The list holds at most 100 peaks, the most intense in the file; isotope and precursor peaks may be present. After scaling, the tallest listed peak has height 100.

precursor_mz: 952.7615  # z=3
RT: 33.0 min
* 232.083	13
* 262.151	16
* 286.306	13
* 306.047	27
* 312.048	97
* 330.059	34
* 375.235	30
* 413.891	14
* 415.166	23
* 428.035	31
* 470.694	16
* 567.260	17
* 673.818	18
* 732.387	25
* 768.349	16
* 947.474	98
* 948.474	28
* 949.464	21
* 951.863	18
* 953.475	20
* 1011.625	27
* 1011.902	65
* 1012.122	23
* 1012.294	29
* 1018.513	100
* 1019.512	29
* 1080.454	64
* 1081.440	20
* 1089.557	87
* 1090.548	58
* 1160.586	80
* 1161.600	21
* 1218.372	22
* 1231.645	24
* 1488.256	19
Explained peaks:
ion	m/z
y2	262.151
y3	375.235
y6	732.387
y8	947.474
y9	1018.513
y10	1089.557
y11	1160.586
y12	1231.645
b10	1080.454
internal-PMAD	415.166
y8 isotope	948.474
y9 isotope	1019.512
Proposed peptide: ISSSEEFEGNPMADMAAAASQEVELSR (confidence 0.90)
Modified residues: none
Molecular formula: C117H186N32O47S2
Monoisotopic mass: 2855.2590 Da
Explained intensity: 49%
Organism: Caulobacter vibrioides

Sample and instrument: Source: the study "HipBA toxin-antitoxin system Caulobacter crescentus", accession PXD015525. Sample origin: Caulobacter vibrioides NA1000. The sample: strain: NA1000; material: cells; genotype: wild type; time: exponential phase; medium: PYE; extract: SCX fraction, IMAC phosphopeptide enrichment. Enzyme used for proteolysis: trypsin. Peptides were fragmented with HCD and the spectra were recorded on Q Exactive.